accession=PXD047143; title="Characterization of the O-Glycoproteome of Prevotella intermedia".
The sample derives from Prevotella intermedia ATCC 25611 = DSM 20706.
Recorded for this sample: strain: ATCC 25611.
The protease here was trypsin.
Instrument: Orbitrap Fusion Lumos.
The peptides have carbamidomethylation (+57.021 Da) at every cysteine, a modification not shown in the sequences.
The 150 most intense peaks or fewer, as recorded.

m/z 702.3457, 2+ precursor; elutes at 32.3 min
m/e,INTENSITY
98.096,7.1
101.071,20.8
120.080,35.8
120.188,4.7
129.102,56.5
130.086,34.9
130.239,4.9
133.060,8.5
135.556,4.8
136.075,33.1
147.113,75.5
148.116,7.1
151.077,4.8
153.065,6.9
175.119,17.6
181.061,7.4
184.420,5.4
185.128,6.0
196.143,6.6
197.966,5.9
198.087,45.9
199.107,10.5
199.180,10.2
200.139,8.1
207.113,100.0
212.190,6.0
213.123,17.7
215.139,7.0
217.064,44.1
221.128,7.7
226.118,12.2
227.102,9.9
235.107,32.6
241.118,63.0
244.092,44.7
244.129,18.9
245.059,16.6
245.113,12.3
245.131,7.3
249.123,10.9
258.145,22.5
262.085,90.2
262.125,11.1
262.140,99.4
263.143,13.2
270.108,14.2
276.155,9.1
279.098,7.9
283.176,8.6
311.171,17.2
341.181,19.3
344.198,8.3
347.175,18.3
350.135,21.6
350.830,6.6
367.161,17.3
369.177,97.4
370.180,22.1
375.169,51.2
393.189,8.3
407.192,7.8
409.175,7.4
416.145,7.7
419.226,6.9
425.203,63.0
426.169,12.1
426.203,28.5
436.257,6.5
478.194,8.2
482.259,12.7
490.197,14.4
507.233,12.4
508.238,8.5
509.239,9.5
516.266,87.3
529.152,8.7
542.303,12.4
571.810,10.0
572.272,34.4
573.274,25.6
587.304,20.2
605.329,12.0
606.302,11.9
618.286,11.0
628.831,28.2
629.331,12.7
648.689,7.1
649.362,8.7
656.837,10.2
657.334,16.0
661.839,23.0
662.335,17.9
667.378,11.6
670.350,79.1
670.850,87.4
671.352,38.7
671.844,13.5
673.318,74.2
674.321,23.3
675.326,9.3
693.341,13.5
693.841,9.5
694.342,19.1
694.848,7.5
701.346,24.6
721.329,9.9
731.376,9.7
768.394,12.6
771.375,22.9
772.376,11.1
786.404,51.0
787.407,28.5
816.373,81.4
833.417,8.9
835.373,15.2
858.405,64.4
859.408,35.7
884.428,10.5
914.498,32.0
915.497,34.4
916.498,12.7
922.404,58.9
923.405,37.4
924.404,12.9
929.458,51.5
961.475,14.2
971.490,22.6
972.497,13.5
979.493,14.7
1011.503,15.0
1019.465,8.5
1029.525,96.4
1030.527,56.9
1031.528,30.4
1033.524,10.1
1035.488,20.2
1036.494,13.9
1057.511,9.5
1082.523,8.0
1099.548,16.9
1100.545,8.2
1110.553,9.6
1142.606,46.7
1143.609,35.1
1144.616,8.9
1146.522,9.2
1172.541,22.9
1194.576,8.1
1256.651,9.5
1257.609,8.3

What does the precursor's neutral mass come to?
First m/z − 1.00728, then × 2: 1402.677 Da.

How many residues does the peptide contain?
Residues: 11.

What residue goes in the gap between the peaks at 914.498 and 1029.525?
The difference is 115.027, which corresponds to aspartate (D), residue mass 115.027.

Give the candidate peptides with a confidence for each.
M[Oxidation]NIDKLTFYDK, firm

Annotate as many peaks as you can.
120.080,imm(F)
129.102,y1-18
130.086,y1-17
136.075,imm(Y)
147.113,y1
148.116,y1 isotope
198.087,b2-64
244.129,y2-18
245.059,b2-17
245.113,y2-17
245.131,y2-18 isotope
262.085,b2
262.140,y2
263.143,y2 isotope
311.171,b3-64
347.175,a3
375.169,b3
407.192,y3-18
425.203,y3
426.203,y3 isotope
490.197,b4
571.810,y9^2+
572.272,y4
573.274,y4 isotope
618.286,b5
628.831,y10^2+
629.331,y10^2+ isotope
667.378,b6-64
670.350,precursor-64^2+
670.850,precursor-64^2+ isotope
671.352,precursor-64^2+ 2nd isotope
673.318,y5
674.321,y5 isotope
675.326,y5 2nd isotope
693.341,precursor-18^2+
693.841,precursor-18^2+ isotope
731.376,b6
768.394,y6-18
786.404,y6
787.407,y6 isotope
914.498,y7
915.497,b8-64
916.498,b8-64 isotope
961.475,b8-18
979.493,b8
1029.525,y8
1030.527,y8 isotope
1031.528,y8 2nd isotope
1142.606,y9
1143.609,y9 isotope
1144.616,y9 2nd isotope
1256.651,y10

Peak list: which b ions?
b2, b3, b4, b5, b6 and b8.

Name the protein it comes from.
Peptidase M6 (CUB97_03000, A0A2M8M7Z6), residues 502 to 512 (other genes whose proteins hold it: 13).

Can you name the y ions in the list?
y1, y2, y3, y4, y5, y6, y7, y8, y9 and y10.

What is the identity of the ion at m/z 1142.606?
The peak at m/z 1142.606 belongs to y9, i.e. the last 9 residues (IDKLTFYDK), charge 1+.